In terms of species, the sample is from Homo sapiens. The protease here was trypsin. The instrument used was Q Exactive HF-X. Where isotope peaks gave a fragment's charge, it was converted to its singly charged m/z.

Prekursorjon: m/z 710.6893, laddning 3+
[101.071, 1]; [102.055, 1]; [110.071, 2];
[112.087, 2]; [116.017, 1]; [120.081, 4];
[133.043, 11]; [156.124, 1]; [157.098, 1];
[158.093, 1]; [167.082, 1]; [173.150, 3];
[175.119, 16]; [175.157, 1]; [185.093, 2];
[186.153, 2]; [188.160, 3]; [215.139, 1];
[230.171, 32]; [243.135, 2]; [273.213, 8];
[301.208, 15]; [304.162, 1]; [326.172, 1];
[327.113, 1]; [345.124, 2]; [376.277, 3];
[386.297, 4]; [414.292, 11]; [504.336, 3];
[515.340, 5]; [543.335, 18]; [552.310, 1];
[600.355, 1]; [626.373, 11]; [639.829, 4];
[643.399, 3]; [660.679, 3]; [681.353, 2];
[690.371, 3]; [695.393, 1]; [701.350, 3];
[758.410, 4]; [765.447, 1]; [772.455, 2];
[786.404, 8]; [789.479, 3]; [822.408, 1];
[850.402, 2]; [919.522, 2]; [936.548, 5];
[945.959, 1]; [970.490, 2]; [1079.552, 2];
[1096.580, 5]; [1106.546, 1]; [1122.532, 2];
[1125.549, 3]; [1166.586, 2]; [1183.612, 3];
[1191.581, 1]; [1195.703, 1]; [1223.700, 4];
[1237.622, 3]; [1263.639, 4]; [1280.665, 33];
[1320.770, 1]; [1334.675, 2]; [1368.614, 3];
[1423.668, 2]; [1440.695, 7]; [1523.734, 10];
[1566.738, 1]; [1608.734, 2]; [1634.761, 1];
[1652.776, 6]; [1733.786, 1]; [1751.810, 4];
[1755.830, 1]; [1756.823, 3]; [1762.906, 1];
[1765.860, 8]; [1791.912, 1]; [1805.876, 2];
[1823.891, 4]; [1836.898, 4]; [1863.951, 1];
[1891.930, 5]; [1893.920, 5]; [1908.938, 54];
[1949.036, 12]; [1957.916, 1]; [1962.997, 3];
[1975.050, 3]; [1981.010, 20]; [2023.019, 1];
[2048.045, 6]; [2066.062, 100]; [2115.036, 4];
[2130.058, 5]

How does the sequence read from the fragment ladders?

A neutral mass of 2129.046 Da follows from the precursor at m/z 710.6893 with charge 3+.

y ions: C-terminus first, starting mass water plus a proton (19.018):
y1 175.119: +156.101 = R
y2 304.162: +129.043 = E
y4 789.479: +485.317 = maybe K(+229.16) + Q; order not shown
y5 936.548: +147.069 = F
y6 1096.580: +160.032 = C(+57.02)
y7 1183.612: +87.032 = S
y8 1280.665: +97.053 = P
y9 1440.695: +160.030 = C(+57.02)
Gap between the last y ion and the whole peptide (MH+): 689.36 = a stretch that the mass alone does not identify

We read the b series from the N-terminus, starting from a proton (1.007):
b1 301.208: +300.201 = A with the terminal +229.16
b2 414.292: +113.084 = L/I
b3 543.335: +129.043 = E
b4 690.371: +147.036 = M(+15.99)
b5 850.402: +160.031 = C(+57.02)

These steps get as far as [TMT6plex]-ALEM[Oxidation]C[Carbamidomethyl]PSC[Carbamidomethyl]F[gap 485.317]ER, leaving the gaps open. L is written for L/I.

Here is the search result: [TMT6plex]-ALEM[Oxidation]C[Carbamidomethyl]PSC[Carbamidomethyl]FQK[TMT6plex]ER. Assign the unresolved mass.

QK[TMT6plex] weighs 485.316, for the gap of 485.317.
The whole peptide comes to 2129.047 Da, against 2129.046 measured.

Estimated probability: 99%
Peak labels: immonium Q (101.07), immonium E (102.06), immonium R-17 (112.09), immonium F (120.08), immonium C(cam) (133.04), y1-17 (158.09), y1 (175.12), cleaved tag (230.17), a1 (273.21), b1 (301.21), y2 (304.16), internal C[Carbamidomethyl]PS-18 (327.11), internal C[Carbamidomethyl]PS (345.12), a2 (386.30), b2 (414.29), a3 (515.34), b3 (543.34), b4-64 (626.37), b4 (690.37), y4-17 (772.46), b5-64 (786.40), y4 (789.48), a5 (822.41), b5 (850.40), y5-17 (919.52), y5 (936.55), b7-64 (970.49), y6-17 (1079.55), y6 (1096.58), y7-17 (1166.59), y7 (1183.61), y8-17 (1263.64), y8 (1280.67), y9-17 (1423.67), y9 (1440.70), y10-64 (1523.73), y11-64 (1652.78), b11-64 (1762.91), y12-64 (1765.86), precursor (2130.06)